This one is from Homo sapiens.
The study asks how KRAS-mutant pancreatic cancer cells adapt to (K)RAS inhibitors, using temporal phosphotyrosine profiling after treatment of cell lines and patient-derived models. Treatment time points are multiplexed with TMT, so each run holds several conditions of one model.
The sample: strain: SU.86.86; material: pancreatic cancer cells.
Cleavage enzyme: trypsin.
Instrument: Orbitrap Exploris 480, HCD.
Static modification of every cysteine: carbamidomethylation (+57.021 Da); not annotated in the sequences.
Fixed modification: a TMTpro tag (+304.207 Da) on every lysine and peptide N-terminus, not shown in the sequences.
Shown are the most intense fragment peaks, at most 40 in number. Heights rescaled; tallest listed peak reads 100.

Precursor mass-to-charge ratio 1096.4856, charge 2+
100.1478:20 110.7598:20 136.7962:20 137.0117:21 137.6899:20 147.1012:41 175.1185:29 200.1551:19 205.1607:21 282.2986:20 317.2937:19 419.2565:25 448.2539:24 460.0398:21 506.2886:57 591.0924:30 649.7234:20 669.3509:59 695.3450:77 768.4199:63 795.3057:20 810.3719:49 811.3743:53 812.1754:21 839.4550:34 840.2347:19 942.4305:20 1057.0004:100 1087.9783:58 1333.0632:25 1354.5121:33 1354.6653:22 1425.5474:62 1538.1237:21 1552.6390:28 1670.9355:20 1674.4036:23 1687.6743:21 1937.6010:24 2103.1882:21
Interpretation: NSYVAGQY[+79.9663]DDAASYQR
Estimated probability: 99%
Theoretical neutral mass: 2190.9544 Da
Error: +1.0 ppm
Matched intensity: 35%
Protein match: Glucose-6-phosphate 1-dehydrogenase (G6PD, P11413)
Location: 105-120
Protein's organism: Homo sapiens
Residues whose order the peaks leave open: G6-D9, A11-Q15
Identified fragments: 175.1185 = y1 | 419.2565 = b1 | 506.2886 = b2 | 669.3509 = b3 | 695.3450 = y6 | 768.4199 = b4 | 810.3719 = y7 | 839.4550 = b5 | 1087.9783 = p-NH3²⁺